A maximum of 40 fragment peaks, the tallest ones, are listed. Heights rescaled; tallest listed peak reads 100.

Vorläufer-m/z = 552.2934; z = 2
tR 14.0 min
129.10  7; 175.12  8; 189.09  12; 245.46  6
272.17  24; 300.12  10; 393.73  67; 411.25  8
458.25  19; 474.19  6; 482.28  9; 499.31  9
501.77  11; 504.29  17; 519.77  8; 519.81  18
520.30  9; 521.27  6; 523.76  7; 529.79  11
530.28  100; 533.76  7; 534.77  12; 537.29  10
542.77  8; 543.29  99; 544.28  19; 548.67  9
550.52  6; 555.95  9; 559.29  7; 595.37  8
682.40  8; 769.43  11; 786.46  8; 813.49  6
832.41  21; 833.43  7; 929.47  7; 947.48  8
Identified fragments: 175.12 is y1 | 189.09 is b2 | 272.17 is y2 | 300.12 is b3-H2O | 393.73 is y7++ | 411.25 is y3-NH3 | 458.25 is y8++ | 474.19 is b5-H2O | 482.28 is y4-NH3 | 499.31 is y4 | 501.77 is y9++ | 543.29 is precursor-H2O++ | 595.37 is y5-NH3 | 682.40 is y6-NH3 | 769.43 is y7-NH3 | 786.46 is y7 | 832.41 is b8 | 929.47 is b9
Top hit: TSESSLARPR (very strong, 99%)
Calculated mass: 1102.5731 Da
Precursor error: -0.8 ppm
Matched intensity: 54%
Cleavages seen: 6 of 9
Measured neutral mass: 1102.572 Da
Order not fixed by the main ion series: S4-L6, A7-R8

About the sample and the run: Sample conditions: run type: standard. The method of fragmentation was HCD. Source: synthetic peptides.